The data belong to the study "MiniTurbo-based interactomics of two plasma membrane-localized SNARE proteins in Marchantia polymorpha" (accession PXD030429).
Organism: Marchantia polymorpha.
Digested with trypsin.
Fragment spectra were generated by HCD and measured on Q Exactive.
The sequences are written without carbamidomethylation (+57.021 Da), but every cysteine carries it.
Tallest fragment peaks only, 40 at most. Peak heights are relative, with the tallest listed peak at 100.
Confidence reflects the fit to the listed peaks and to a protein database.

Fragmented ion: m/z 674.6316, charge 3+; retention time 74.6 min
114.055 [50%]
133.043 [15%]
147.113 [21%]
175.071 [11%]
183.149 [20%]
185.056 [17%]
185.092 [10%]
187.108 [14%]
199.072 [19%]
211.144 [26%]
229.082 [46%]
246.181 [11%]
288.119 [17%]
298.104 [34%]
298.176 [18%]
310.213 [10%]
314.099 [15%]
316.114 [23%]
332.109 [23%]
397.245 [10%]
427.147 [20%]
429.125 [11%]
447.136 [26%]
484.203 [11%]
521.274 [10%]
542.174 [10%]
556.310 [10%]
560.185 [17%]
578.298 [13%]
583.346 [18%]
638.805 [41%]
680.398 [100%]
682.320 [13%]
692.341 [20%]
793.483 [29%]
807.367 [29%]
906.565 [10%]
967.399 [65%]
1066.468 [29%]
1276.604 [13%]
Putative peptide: [Acetyl]-ADSEDVSPLVCDNGSGMVK, 99%
Modified residues: acetylation on the N-terminus; Monoisotopic mass: 2020.8718 Da; Precursor error: +0.6 ppm; Intensity explained: 75%; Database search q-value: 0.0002; Stretches of unproven order: E4-D5, P8-L9, S15-M17
Ions assigned: 114.055 b1, 133.043 imm(C(cam)), 147.113 y1, 183.149 internal PL-CO, 185.092 internal SP, 187.108 internal VS, 211.144 internal PL, 229.082 b2, 246.181 y2, 288.119 a3, 298.104 b3-H2O, 298.176 internal SPL, 310.213 internal PLV, 314.099 internal DSE-H2O, 316.114 b3, 332.109 internal DSE, 397.245 internal VSPL, 427.147 b4-H2O, 447.136 internal DSED, 484.203 y9^2, 521.274 y5, 542.174 b5-H2O, 560.185 b5, 578.298 y6, 638.805 y12^2, 682.320 y13^2, 692.341 y7, 807.367 y8, 967.399 y9, 1066.468 y10, 1276.604 y12
Apparently also in the isolation window: GLGSQILPPPIEK (2+, m/z 674.90): 556.310 b6, 583.346 y5, 680.398 y6, 793.483 y7, 906.565 y8